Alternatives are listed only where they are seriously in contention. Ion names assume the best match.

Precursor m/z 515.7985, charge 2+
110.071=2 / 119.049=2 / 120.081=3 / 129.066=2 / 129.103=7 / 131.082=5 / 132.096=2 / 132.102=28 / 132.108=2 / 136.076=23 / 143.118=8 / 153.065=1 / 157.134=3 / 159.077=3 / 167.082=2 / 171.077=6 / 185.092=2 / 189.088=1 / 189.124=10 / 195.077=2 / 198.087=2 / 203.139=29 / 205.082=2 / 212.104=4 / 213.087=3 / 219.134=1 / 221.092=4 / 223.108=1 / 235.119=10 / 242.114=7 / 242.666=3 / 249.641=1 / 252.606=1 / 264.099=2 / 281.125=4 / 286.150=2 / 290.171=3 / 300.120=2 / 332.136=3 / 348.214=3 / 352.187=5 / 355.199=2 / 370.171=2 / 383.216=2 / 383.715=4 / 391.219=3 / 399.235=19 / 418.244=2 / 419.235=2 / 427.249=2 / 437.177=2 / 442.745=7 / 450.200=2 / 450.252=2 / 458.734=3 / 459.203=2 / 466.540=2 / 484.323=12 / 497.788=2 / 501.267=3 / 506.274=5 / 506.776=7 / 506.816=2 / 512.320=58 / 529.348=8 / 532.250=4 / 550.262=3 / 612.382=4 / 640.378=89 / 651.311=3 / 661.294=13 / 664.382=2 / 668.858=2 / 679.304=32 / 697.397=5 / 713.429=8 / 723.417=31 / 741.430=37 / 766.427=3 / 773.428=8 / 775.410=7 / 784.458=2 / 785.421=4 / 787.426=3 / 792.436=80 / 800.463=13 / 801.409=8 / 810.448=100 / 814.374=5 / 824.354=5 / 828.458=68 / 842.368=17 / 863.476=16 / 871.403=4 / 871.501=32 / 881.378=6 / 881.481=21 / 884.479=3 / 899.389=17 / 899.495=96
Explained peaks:
ion	m/z
y1	132.102
y2	203.139
y3	290.171
y4	391.219
b2	286.150
b3	399.235
b4	512.320
b5	640.378
b6	741.430
b7	828.458
b8	899.495
b8(2+)	450.252
y5-H2O	501.267
b6-H2O	723.417
b7-H2O	810.448
b8-H2O	881.481
a4	484.323
a5	612.382
a6	713.429
a7	800.463
a8	871.501
internal-SA-CO	131.082
internal-SA	159.077
internal-TS-H2O	171.077
internal-TS	189.088
Possible identities:
1) RELIQTSAL, probability 99%
PTMs: none; Chemical formula: C44H79N13O15; Explained intensity: 61%; Bond coverage: 7 of 8; Protein's organism: Homo sapiens; Order taken from the database: R1-E2
Likely interfering peptide: HPDSIEYGL, charge 2, m/z 515.75; its peaks: y2 189.124, b2 235.119, y3 352.187, b4 437.177, b5 550.262, b6 679.304, b7 842.368, b8 899.389

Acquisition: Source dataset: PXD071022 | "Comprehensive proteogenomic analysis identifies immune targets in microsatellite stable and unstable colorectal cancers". Organism of origin: Homo sapiens. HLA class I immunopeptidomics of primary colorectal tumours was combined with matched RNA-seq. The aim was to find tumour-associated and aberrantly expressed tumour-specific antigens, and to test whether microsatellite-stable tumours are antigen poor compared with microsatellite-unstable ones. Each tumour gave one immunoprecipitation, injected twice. Experimental condition: material: primary tumor tissue (large intestine); clinical group: colorectal adenocarcinoma; extract: HLA class I peptides (W6/32 immunoprecipitation). Digestion: none; peptides measured without protease treatment. The instrument used was Orbitrap Ascend.